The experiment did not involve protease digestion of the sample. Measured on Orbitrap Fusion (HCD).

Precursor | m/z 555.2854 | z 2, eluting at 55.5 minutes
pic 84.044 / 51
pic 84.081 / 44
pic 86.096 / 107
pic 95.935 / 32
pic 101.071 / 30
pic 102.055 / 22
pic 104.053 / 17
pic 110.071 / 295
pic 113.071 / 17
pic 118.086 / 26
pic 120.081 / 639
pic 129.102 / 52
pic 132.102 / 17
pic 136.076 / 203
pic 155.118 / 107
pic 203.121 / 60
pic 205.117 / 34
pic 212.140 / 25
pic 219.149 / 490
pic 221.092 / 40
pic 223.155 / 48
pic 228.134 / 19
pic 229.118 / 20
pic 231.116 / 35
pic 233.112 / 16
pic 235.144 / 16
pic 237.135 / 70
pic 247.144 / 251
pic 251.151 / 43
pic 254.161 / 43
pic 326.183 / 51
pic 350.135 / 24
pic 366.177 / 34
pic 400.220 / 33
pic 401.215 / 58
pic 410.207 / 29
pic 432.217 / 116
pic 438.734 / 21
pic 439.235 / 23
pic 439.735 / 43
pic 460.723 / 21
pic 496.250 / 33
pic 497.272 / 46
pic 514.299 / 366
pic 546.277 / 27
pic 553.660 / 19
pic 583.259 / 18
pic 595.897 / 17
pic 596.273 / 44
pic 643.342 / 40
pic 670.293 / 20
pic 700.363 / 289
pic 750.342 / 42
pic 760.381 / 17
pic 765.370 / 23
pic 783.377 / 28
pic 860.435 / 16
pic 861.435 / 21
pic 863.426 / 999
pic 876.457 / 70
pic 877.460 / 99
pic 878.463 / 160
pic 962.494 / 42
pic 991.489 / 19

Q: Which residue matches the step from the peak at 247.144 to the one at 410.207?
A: The match is tyrosine (Y): gap 163.063, residue mass 163.063.

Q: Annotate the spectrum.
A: y1 +L = 132.102 | y4 +PRE = 514.299 | y5 +E = 643.342 | y6 +G = 700.363 | y7 +Y = 863.426 | y7++ = 432.217 | y8 +V = 962.494 | b2 +FV = 247.144 | b3 +Y = 410.207 | b5 +GE = 596.273 | y3-NH3 = 400.220 | y4-NH3 = 497.272 | a2 = 219.149 | precursor-H2O++ = 546.277 | internal YG = 221.092 | internal PR = 254.161 | internal YGE = 350.135 | imm E-H2O = 84.044 | imm L/I = 86.096 | imm E = 102.055 | imm F = 120.081 | imm Y = 136.076

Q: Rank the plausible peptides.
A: FVYGEPREL
Estimated probability: 99%
Also possible: n/a

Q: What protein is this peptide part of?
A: Melanoma-associated antigen C2 (MAGEC2, Q9UBF1), residues 265 to 273.